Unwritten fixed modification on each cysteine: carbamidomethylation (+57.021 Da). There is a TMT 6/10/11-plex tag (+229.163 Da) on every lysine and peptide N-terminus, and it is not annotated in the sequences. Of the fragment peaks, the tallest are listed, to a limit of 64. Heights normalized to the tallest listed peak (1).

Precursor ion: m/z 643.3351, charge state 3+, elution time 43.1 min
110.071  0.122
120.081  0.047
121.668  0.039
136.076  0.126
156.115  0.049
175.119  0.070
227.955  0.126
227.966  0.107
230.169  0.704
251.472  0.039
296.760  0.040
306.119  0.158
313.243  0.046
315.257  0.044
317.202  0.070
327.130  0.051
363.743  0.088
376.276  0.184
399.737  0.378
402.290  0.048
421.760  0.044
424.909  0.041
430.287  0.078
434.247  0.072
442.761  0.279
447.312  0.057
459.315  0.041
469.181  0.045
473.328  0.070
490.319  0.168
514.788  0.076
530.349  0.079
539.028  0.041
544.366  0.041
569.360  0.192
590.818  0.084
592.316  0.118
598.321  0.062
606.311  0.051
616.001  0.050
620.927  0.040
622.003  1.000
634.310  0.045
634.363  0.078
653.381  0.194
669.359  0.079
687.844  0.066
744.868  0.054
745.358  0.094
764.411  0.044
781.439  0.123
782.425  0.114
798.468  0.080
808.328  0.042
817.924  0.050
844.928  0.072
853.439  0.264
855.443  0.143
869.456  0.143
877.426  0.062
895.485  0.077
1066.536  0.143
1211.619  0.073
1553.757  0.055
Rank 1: SIRPDNM(ox)SEYNK, confident, 99%
PTMs: oxidation on M7
Elemental formula: C76[13C]8H136N20[15N]2O27S
Precursor mass error: -2.1 ppm
Intensity explained: 54%
Cleavages seen: 8 of 11
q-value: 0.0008
Order taken from the database: R3-D5, N6-M7
Assigned peaks:
mz,ion
136.076,imm. Y
230.169,whole tag
317.202,b(1)+
327.130,int(PDN)
376.276,y(1)+
399.737,b(5)++
402.290,a(2)+
430.287,b(2)+
490.319,y(2)+
569.360,b(3)-NH3+
622.003,parent-CH4SO+++
653.381,y(3)+
764.411,y(4)-H2O+
781.439,b(5)-NH3+
782.425,y(4)+
798.468,b(5)+
869.456,y(5)+
895.485,b(6)-NH3+
1066.536,y(7)-CH4SO+
1211.619,b(9)-CH4SO+

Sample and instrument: The sample comes from Drosophila melanogaster. Conditions of this sample: material: embryos; time: 18-24 h after egg laying; extract: anti-HA immunoprecipitation; mixed conditions: BRWD3-HA IP and Oregon-R control IP, 3 replicates each. Digestion was done with trypsin. Measured on Orbitrap Fusion (HCD).